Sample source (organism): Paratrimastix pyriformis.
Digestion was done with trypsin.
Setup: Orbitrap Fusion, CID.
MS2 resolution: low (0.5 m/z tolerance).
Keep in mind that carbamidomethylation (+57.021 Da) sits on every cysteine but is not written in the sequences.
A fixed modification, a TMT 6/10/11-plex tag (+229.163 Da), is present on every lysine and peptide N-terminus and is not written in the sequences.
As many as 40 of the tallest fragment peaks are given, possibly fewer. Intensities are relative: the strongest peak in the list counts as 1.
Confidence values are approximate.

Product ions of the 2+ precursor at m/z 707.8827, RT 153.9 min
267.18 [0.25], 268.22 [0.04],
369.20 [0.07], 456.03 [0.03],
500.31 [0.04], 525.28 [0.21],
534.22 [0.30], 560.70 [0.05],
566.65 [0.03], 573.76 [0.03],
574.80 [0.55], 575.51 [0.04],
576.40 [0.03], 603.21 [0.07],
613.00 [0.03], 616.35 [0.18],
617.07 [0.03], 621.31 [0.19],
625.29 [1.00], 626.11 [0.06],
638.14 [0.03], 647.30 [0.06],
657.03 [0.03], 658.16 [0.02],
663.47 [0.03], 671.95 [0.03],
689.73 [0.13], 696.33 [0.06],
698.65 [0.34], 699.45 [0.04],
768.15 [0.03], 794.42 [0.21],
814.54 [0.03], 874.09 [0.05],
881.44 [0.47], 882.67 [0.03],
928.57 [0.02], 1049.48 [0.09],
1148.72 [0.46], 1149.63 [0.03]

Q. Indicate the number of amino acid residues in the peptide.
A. Residues: 11.

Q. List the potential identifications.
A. AAQFFSPAVTF
P(correct): 99%

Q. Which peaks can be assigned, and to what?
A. y2 (267.18); b3 (500.31); y5 (534.22); y6-H2O (603.21); y6 (621.31); b4 (647.30); precursor-H2O++ (698.65); b5 (794.42); b6 (881.44); b8 (1049.48); b9 (1148.72); b9 isotope (1149.63)